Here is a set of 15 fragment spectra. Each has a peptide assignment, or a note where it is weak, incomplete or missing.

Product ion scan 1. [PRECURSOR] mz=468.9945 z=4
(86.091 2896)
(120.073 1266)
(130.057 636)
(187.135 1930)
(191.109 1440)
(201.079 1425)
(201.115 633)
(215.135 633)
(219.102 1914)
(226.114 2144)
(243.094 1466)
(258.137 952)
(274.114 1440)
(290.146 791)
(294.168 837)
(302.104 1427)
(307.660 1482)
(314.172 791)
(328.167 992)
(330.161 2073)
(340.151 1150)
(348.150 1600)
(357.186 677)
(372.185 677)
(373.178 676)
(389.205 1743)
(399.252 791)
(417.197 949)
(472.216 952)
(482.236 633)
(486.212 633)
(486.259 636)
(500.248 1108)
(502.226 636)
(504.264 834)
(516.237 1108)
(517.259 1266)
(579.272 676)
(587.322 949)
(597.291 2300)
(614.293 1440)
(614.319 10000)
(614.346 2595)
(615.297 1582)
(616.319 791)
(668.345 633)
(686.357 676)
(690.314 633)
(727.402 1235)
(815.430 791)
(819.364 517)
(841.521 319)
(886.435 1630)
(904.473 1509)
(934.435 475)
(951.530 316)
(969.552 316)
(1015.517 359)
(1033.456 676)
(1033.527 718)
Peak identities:
y3	389.205
y4	517.259
y5	614.319
y5(2+)	307.660
y6	727.402
y8	969.552
b2	215.135
b3	330.161
b4	516.237
b5	615.297
b6	686.357
b8	904.473
y2-NH3	258.137
y3-NH3	372.185
y4-NH3	500.248
y5-NH3	597.291
y8-H2O	951.530
b6-H2O	668.345
b8-H2O	886.435
internal AFA	290.146
internal FAE	348.150
internal WVA	357.186
internal DWVA	472.216
First choice: TIDWVAFAEIIPQNQK 90%
Chemical formula: C87H133N21O25
Mass error: -15.6 ppm
Neutral mass: 1871.949 Da

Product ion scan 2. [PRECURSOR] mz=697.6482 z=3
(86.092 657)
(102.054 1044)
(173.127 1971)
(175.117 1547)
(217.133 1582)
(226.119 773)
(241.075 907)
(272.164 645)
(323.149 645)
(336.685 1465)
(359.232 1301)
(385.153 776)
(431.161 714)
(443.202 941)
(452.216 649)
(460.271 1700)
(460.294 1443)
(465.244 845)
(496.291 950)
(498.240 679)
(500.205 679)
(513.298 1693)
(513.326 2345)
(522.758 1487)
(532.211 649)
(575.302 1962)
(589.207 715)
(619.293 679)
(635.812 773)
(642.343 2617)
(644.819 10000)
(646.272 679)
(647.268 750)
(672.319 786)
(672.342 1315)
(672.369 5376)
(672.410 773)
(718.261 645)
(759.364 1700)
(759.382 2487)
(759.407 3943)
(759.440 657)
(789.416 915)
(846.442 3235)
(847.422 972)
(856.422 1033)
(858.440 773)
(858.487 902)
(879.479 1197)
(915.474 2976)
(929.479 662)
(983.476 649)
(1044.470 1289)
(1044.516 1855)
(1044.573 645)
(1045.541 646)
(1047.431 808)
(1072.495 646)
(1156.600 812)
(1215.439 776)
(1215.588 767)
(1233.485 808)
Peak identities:
y1	175.117
y4	460.294
y6	672.369
y6(2+)	336.685
y7	759.407
y9	915.474
y10	1044.516
b10	1047.431
b12	1233.485
a2	173.127
E immonium	102.054
First choice: SIEGTADDEEEGVSPDTAIR 90%
Chemical formula: C84H135N23O39
Mass error: -2.9 ppm
Neutral mass: 2089.923 Da

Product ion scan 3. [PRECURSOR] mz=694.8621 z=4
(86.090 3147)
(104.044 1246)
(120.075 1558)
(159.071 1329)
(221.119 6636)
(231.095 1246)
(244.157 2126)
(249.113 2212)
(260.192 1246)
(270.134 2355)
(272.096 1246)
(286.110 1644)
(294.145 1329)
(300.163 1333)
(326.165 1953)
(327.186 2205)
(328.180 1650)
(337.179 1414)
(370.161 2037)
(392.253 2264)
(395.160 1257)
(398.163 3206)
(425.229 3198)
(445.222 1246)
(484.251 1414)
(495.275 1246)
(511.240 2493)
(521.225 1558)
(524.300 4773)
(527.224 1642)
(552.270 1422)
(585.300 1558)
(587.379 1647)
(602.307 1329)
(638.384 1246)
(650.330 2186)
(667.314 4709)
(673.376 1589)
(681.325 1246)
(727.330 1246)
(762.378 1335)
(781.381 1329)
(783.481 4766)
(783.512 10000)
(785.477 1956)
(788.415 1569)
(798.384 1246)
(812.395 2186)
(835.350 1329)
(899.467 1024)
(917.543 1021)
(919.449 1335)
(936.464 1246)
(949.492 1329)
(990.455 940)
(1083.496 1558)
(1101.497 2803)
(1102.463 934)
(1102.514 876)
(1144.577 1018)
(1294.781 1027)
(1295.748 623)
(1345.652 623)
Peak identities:
y2	260.192
y5	587.379
y7	783.512
y7(2+)	392.253
b7	812.395
b10	1101.497
b10-H2O	1083.496
First choice: TFITSDFMTGIPATPGNEIPVEVVLK 60%
Neutral mass: 2775.419 Da

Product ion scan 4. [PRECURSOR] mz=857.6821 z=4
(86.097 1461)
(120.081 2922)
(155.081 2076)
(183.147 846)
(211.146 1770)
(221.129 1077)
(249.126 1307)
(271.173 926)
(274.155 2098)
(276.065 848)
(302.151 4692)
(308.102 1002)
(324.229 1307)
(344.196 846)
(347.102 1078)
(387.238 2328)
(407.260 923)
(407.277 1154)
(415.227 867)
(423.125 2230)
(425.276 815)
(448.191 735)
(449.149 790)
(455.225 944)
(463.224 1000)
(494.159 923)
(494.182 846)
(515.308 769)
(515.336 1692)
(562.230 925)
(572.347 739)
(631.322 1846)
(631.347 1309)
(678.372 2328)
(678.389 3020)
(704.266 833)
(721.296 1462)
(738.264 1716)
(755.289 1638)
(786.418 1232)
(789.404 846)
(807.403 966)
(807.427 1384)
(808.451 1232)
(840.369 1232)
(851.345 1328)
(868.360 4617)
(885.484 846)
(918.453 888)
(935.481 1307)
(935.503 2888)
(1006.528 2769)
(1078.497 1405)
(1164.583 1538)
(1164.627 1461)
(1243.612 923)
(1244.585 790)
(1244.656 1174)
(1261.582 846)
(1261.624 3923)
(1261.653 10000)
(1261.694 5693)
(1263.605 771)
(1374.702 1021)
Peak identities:
y5	515.336
y6	678.389
y7	807.427
y8	935.503
y9	1006.528
y11	1164.583
y12	1261.653
y12(2+)	631.322
b2	308.102
b3	423.125
b4	494.159
b6	755.289
b7	868.360
b9	1078.497
y2-NH3	271.173
y8-NH3	918.453
y12-H2O	1243.612
b6-NH3	738.264
b7-NH3	851.345
a7	840.369
internal PG	155.081
internal C(cam)D	276.065
internal PGF	302.151
internal C(cam)DA	347.102
internal PLIT	425.276
internal PGTAQ	455.225
L/I immonium	86.097
F immonium	120.081
First choice: FC(cam)DAFNIPLITFVDVPGFLPGTAQEYGGIIR 90%
Chemical formula: C161H239N37O44S
Mass error: -9.6 ppm
Neutral mass: 3426.699 Da

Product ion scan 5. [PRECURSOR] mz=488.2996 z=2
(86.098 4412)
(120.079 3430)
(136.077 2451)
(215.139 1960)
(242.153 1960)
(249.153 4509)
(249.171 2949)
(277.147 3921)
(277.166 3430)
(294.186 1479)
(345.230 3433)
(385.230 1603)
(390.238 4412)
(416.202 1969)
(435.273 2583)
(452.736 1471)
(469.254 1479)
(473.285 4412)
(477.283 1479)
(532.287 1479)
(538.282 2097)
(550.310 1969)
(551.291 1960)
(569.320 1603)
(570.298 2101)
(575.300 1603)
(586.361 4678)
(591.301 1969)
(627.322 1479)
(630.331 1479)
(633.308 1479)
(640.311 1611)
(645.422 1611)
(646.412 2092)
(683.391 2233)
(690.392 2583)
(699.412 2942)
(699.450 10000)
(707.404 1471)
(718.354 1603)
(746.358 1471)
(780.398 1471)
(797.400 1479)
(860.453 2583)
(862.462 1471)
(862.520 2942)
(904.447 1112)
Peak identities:
y3	345.230
y4	473.285
y5	586.361
y6	699.450
y7	862.520
b3	390.238
L/I immonium	86.098
Y immonium	136.077
First choice: LYLLQGIR 99%
Chemical formula: C46H78N12O11
Mass error: -6.8 ppm
Neutral mass: 974.585 Da

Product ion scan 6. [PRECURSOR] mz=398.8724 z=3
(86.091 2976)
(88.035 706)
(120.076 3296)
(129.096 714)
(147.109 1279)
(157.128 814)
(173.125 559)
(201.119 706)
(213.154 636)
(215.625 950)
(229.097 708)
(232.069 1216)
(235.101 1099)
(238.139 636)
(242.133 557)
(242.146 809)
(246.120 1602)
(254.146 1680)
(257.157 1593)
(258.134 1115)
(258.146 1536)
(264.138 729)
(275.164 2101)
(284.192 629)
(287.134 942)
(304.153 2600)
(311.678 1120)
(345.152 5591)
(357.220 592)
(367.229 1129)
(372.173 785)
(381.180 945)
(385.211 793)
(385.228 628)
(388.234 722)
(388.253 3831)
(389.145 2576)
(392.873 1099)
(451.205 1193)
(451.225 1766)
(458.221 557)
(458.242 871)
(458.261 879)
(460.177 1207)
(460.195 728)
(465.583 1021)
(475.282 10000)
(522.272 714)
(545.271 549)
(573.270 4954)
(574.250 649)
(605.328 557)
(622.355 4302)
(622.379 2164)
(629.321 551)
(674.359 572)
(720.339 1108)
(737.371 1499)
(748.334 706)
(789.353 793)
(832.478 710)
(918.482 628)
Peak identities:
y2	275.164
y3	388.253
y4	475.282
y5	622.355
y5(2+)	311.678
y6	737.371
b3	345.152
b4	458.242
b5	573.270
b6	720.339
y2-H2O	257.157
y2-NH3	258.146
y4-NH3	458.261
y5-NH3	605.328
b7-H2O	789.353
a5	545.271
precursor-H2O(3+)	392.873
internal LQ	242.146
internal C(cam)LD	389.145
First choice: IAC(cam)LDFSLQK 99%
Chemical formula: C53H87N13O16S
Mass error: -13.4 ppm
Neutral mass: 1193.595 Da

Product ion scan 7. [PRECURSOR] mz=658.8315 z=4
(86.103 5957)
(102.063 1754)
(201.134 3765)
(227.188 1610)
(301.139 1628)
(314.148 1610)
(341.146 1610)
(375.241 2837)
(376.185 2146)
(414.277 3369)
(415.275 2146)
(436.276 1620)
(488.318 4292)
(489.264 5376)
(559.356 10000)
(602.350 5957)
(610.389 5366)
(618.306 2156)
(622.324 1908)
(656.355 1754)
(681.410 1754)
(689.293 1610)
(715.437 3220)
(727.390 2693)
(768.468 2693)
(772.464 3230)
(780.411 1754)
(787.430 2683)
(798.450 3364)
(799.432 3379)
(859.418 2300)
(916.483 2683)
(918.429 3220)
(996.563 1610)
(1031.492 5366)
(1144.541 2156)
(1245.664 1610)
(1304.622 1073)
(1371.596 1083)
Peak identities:
y3	375.241
y4	488.318
y5	559.356
y7	772.464
b8	916.483
b11	1245.664
First choice: ISSFRPVEDITEEDLENVAITVR 90%
Chemical formula: C114H186N30O41
Mass error: -16.0 ppm
Neutral mass: 2631.297 Da

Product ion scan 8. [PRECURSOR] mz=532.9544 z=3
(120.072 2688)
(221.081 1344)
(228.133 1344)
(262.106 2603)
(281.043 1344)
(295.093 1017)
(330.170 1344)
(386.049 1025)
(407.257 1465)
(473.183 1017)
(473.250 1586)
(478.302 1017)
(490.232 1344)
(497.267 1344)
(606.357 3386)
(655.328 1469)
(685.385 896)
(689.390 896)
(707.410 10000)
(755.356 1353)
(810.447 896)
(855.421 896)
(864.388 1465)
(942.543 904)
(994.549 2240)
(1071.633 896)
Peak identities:
y4	478.302
y5	606.357
y6	707.410
y9	994.549
b4	490.232
y6-H2O	689.390
internal NL	228.133
First choice: FNLDLSTVTQAFLK 90%
Chemical formula: C74H117N17O22
Mass error: -9.1 ppm
Neutral mass: 1595.841 Da

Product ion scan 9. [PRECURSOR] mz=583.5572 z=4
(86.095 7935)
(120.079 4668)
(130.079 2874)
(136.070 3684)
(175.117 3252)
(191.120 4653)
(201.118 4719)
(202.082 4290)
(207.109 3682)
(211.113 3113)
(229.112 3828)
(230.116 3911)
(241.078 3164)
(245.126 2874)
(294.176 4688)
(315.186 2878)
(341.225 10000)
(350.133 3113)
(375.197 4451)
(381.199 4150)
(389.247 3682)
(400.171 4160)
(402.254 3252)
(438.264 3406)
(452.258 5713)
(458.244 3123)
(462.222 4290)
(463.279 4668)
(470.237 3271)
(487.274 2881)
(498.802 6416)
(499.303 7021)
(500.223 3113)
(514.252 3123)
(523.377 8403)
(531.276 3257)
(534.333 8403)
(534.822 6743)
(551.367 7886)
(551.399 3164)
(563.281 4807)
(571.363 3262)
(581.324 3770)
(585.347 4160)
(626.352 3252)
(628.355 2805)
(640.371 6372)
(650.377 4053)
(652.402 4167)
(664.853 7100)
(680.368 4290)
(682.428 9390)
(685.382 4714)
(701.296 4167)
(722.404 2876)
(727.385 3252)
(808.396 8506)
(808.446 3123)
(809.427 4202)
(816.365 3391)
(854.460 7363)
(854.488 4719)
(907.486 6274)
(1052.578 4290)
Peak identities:
y2	294.176
y4	452.258
y6	680.368
y9	907.486
b3	341.225
b5	551.367
b6	652.402
b8	854.460
b10	1052.578
y5-H2O	563.281
y11-H2O(2+)	531.276
b5-NH3	534.333
internal PITSD	514.252
L/I immonium	86.095
F immonium	120.079
First choice: RLAPITSDPTEATAVGAVEASFK 90%
Chemical formula: C102H167N27O35
Mass error: -5.2 ppm
Neutral mass: 2330.200 Da

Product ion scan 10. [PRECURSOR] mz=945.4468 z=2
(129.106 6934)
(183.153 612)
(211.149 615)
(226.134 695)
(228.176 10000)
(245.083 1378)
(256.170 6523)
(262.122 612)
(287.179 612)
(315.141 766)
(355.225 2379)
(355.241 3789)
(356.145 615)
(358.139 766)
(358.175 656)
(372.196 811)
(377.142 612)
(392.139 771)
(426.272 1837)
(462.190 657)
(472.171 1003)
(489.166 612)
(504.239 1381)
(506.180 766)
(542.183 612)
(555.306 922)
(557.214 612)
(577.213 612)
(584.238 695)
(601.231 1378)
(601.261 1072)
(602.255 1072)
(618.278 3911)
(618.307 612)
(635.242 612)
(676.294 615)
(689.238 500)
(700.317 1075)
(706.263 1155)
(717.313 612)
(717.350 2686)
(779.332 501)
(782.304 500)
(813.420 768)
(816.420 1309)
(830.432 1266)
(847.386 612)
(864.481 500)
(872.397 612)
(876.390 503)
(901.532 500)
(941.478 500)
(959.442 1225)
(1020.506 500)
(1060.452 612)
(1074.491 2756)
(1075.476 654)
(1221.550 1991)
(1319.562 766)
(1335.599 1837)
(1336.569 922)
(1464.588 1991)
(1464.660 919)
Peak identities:
y11	1074.491
y12	1221.550
y13	1335.599
b5	555.306
b7	816.420
First choice: NLVDINFVC(cam)AM(ox)GPPGGGR 60%
Neutral mass: 1888.879 Da

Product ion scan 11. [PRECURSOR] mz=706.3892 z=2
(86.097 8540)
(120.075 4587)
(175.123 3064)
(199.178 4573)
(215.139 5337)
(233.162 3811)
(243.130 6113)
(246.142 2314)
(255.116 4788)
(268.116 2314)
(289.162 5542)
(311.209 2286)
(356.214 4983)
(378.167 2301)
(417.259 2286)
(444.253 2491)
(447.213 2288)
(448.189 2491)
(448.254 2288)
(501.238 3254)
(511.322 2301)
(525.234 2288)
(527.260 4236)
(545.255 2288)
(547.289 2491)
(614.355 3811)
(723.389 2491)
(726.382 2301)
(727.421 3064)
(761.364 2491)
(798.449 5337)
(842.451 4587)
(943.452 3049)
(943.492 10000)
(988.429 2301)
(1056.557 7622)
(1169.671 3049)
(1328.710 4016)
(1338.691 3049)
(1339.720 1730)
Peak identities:
y2	289.162
y4	501.238
y6	727.421
y7	842.451
y8	943.492
y9	1056.557
y10	1169.671
b2	243.130
b3	356.214
b7	798.449
a2	215.139
L/I immonium	86.097
First choice: ELLITDLLPDNR 99%
Chemical formula: C62H106N16O21
Mass error: -5.7 ppm
Neutral mass: 1410.764 Da

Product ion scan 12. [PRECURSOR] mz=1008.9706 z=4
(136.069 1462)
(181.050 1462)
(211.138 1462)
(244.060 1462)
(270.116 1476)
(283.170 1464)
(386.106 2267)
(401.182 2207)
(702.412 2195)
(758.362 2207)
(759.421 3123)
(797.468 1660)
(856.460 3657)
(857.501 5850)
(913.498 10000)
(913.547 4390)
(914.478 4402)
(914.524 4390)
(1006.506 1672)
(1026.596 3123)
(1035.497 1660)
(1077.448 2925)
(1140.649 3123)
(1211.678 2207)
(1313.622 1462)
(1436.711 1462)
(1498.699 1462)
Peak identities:
y6	702.412
y7	759.421
y9	913.498
y10	1026.596
y11	1140.649
y12	1211.678
b9	1077.448
b3-NH3	386.106
First choice: QC(cam)NEVEPGYYFATLDHYLYEAEEANLGPGVSIVER 60%
Neutral mass: 4031.853 Da

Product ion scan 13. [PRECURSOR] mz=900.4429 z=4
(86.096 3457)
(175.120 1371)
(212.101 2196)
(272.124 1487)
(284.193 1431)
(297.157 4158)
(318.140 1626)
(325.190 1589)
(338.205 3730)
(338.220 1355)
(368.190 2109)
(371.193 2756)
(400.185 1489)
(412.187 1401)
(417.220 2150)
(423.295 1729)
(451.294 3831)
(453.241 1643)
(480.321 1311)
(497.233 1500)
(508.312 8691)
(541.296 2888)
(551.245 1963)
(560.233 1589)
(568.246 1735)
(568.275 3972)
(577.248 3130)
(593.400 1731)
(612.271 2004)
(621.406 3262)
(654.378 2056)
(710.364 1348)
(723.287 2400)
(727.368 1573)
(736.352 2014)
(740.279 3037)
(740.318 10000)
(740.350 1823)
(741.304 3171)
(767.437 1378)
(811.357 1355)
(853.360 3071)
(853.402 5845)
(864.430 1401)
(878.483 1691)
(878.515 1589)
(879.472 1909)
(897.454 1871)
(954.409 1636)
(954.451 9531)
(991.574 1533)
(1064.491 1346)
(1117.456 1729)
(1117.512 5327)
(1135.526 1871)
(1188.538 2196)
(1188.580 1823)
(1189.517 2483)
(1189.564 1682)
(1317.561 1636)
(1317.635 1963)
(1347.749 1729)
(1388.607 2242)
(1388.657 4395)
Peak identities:
y1	175.120
y3	417.220
y4	577.248
y5	740.318
y6	853.402
y7	954.451
y8	1117.512
y9	1188.538
y11	1388.607
b3	338.205
b4	451.294
b5	508.312
b6	621.406
b8	878.483
b9	991.574
b12	1347.749
y4-NH3	560.233
y5-NH3	723.287
a4	423.295
a6	593.400
internal PN	212.101
internal AEA	272.124
internal PAQ	297.157
internal PAQA	368.190
internal IQE	371.193
internal PNIQ	453.241
internal PAQAE	497.233
internal PNIQD	568.275
L/I immonium	86.096
First choice: (pyro)-QILLGIQELLNEPNIQDPAQAEAYTIYC(cam)QNR 99%
Chemical formula: C158H248N42O52S
Mass error: -9.7 ppm
Neutral mass: 3597.742 Da

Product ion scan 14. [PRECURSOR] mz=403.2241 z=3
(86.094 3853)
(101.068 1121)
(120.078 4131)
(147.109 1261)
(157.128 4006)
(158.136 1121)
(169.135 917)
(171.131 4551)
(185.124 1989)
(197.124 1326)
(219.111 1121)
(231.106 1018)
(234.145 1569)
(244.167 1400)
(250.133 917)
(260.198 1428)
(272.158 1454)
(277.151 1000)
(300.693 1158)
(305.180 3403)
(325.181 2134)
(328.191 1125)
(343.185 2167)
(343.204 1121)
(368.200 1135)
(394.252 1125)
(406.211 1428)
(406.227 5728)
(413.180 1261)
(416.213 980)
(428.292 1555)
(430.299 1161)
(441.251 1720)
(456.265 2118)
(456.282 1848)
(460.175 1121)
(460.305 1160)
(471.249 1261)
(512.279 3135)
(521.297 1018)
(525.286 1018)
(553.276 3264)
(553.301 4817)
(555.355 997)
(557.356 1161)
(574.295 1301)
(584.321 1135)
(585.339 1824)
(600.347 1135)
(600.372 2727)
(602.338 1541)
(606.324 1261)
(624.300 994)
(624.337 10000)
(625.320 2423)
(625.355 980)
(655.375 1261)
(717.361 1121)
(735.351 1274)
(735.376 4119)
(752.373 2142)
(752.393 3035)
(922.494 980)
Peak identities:
y2	234.145
y3	305.180
y4	406.227
y5	553.301
y5(2+)	277.151
y6	624.337
y7	752.393
y9	922.494
y10(2+)	512.279
b4	343.204
b5	456.282
b7	655.375
y6-H2O	606.324
y7-NH3	735.376
b4-H2O	325.181
internal ITG	272.158
L/I immonium	86.094
First choice: AITGIQAFTASK 99%
Chemical formula: C54H90N14O17
Mass error: -8.6 ppm
Neutral mass: 1206.650 Da

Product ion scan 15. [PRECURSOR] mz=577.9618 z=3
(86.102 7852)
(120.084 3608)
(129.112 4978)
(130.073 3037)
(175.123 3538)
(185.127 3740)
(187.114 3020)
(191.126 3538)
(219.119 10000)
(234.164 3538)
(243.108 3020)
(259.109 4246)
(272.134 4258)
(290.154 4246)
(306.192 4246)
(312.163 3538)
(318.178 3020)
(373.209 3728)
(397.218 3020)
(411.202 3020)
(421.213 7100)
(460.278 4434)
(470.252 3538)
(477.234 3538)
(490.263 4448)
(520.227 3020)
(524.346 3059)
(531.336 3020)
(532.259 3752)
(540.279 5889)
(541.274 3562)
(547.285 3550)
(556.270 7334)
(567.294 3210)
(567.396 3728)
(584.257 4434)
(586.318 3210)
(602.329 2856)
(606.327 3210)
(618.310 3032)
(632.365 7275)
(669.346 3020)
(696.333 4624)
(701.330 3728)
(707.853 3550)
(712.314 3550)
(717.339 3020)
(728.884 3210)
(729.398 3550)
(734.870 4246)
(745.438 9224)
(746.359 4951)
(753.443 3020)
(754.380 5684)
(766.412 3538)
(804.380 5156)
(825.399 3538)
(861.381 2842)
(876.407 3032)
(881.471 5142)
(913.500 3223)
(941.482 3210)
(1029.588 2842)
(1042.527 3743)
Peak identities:
y4	460.278
y6	632.365
y7	745.438
y13(2+)	728.884
b5	567.294
b6	696.333
b2-NH3	259.109
First choice: FQPPPEYQLTAAELK 90%
Chemical formula: C81H122N18O24
Mass error: -14.1 ppm
Neutral mass: 1730.864 Da

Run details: The sample was sourced from Homo sapiens. Tryptic digest of 4 µg cell lysate injected directly onto a 2 m, 100 µm i.d. monolithic silica C18 capillary column; 8 h gradient at 500 nL/min; TripleTOF 5600; triplicate measurements. The peptides result from digestion with trypsin. The mass spectrometer used for acquisition was TripleTOF 5600.